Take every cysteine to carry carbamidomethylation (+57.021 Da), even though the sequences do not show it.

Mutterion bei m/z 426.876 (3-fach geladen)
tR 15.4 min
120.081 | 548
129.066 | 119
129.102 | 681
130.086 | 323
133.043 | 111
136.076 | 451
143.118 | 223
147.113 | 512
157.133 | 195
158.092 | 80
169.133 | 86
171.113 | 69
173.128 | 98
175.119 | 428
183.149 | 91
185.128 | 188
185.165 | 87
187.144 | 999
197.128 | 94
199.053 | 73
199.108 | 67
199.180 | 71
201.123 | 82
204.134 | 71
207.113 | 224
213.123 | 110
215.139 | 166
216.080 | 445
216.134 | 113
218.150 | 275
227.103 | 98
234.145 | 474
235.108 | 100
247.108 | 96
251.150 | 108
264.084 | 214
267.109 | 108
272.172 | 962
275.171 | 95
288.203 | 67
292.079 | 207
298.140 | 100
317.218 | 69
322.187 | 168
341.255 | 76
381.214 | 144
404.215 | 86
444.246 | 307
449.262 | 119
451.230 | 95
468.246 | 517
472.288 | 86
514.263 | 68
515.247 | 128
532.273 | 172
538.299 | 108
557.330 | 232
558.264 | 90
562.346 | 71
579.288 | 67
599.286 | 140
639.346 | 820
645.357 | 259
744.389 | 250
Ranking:
#1 ALHEQTMSFSK, 0.99
Chemical formula: C55H87N15O18S
Bond coverage: 9 of 10
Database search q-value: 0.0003
Precursor neutral mass: 1277.606 Da
Residues whose order the peaks leave open: A1-L2
Labelled peaks:
- y1, 147.113
- y2, 234.145
- y3, 381.214
- y4, 468.246
- y5, 599.286
- b2, 185.128
- b3, 322.187
- b4, 451.230
- b5, 579.288
- y1-H2O, 129.102
- y1-NH3, 130.086
- y2-H2O, 216.134
- a2, 157.133
- immonium F, 120.081

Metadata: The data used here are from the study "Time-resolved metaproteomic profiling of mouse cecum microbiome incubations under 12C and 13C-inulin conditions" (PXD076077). Proteolytic enzyme: trypsin. The mass spectrometer used was Orbitrap Fusion, with HCD as the fragmentation method.